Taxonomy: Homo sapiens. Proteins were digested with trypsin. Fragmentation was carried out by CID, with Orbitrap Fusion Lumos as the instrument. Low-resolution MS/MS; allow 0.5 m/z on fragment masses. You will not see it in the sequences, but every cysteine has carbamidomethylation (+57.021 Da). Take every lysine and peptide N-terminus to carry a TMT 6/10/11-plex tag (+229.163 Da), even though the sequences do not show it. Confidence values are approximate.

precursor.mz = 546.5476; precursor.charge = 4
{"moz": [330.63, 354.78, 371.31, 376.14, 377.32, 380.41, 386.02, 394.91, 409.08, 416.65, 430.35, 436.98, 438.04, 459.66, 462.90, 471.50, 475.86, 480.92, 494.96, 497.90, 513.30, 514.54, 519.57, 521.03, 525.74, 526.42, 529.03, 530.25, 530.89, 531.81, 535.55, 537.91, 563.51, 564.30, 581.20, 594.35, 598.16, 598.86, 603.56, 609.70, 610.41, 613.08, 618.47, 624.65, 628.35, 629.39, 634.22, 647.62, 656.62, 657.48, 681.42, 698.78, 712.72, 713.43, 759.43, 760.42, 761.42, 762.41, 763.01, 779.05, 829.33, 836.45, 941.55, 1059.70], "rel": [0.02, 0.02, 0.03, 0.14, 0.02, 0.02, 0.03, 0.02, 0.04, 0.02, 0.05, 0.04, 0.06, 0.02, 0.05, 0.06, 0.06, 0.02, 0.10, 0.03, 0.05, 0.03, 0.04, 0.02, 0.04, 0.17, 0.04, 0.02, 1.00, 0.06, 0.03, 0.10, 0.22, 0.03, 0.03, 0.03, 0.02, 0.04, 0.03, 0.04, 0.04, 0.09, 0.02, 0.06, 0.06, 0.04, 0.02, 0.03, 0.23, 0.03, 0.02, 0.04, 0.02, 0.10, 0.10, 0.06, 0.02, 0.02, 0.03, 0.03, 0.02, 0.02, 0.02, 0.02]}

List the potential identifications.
{"SIPTMLSVHAEQM[Oxidation]HK": "99%"}

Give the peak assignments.
y1+ or y7+++ = 376.14; b2+ = 430.35; y6++ = 494.96; y2+ = 513.30; y7++ = 563.51; b4-H2O+ = 610.41; y8++ = 613.08; b4+ = 628.35; y9++ = 656.62; b5+ = 759.43; b5+ isotope = 760.42; b7-H2O+ = 941.55